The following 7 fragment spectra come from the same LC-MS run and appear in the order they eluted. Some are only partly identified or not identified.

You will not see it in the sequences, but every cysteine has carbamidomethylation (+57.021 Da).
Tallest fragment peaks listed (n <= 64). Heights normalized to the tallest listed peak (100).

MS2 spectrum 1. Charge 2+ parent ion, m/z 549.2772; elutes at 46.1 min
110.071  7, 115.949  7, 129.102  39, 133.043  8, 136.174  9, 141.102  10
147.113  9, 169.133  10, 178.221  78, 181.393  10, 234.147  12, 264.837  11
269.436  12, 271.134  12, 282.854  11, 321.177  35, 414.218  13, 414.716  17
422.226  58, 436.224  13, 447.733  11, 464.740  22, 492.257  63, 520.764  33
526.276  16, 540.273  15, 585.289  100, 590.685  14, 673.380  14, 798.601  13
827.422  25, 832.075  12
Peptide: no reliable match

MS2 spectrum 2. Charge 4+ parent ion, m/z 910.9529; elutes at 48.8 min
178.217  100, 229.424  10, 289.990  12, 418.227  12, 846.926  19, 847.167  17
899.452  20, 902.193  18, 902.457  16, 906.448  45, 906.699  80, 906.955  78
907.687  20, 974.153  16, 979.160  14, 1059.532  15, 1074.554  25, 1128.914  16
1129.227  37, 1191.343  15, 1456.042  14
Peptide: unknown

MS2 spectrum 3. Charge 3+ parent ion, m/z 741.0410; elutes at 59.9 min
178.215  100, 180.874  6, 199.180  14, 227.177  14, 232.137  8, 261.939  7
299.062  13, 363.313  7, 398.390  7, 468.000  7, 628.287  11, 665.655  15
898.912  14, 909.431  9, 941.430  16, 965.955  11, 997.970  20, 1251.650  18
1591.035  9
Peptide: ILFFK[+114.0429]NGM[+15.9949]GQDGHEITVGK
Probability correct: 50%
Other possibilities: ILFFKNGM[+15.9949]GQDGHEITVGK[+114.0429], probability 10%; other, probability 40%
Peaks accounted for (best match):
y17++	997.970
y17+++	665.655
b2	227.177
b15++	909.431
a2	199.180

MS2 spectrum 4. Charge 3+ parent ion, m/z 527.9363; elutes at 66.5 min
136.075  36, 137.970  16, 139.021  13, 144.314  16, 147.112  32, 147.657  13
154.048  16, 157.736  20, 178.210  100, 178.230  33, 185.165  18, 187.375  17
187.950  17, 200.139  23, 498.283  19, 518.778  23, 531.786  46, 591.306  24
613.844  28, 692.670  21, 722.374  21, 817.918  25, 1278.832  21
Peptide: unidentified

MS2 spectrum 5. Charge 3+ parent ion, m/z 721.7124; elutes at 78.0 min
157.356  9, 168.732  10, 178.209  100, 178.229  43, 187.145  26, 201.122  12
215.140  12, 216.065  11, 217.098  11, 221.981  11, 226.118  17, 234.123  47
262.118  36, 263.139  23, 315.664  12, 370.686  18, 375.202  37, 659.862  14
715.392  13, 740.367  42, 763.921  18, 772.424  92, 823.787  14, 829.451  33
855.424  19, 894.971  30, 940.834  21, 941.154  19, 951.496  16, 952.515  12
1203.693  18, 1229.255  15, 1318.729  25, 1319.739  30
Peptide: not identified

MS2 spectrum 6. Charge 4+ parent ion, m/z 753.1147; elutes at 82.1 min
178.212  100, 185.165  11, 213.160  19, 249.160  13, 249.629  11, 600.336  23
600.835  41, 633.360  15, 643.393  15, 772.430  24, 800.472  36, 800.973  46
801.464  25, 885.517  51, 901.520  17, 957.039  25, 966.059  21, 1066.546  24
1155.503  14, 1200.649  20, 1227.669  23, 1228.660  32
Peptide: none found

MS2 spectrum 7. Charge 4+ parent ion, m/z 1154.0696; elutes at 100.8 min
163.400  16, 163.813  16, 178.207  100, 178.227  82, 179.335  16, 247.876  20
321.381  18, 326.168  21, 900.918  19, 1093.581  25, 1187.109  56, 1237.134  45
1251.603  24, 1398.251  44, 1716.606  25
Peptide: no confident match

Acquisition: Biological source: Homo sapiens. Experimental condition: strain: HEK293T; material: cells; genotype: mysterin wild type overexpression; extract: K-ε-GG ubiquitin remnant peptide enrichment. The digest was prepared with trypsin. Which instrument and fragmentation? Orbitrap Fusion Lumos and HCD.